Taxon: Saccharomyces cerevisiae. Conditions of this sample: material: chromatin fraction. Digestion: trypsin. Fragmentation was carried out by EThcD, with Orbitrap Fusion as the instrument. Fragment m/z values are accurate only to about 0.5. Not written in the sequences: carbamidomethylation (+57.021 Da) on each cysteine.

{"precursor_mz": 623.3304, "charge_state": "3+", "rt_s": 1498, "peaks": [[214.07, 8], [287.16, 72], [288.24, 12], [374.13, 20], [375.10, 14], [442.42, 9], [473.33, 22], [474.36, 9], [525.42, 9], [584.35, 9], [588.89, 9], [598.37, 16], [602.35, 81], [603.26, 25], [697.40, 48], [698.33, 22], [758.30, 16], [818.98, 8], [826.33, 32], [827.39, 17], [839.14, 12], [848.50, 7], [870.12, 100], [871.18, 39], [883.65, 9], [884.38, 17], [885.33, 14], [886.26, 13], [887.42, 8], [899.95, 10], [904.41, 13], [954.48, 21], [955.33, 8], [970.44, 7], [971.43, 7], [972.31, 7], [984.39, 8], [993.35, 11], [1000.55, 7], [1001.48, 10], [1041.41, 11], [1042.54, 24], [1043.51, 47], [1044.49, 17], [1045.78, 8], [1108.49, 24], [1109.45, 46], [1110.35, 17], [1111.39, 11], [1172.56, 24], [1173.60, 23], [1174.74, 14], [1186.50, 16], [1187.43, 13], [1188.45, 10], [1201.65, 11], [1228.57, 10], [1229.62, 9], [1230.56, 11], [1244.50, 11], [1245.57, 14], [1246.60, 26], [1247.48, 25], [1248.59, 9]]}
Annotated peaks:
* 598.37 = y6
* 970.44 = y9 +KED
* 525.42 = z5
* 697.40 = z7 +DG
* 826.33 = z8 +E
* 954.48 = z9 +K
* 1041.41 = z10 +S
* 848.50 = z16++
* 287.16 = c2 +RI
* 374.13 = c3 +S
* 473.33 = c4 +V
* 602.35 = c5 +E
* 1043.51 = c9
* 1172.56 = c10 +E
* 870.12 = c16++
Peptide matches:
1. RISVEEPSKEDGVPPTK (confidence 99%)
Formula: C80H134N22O29
Calculated mass: 1866.9687 Da
Precursor error: +0.4 ppm
Bonds covered: 12 of 16
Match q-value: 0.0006
Protein's organism: Saccharomyces cerevisiae
Measured neutral mass: 1866.969 Da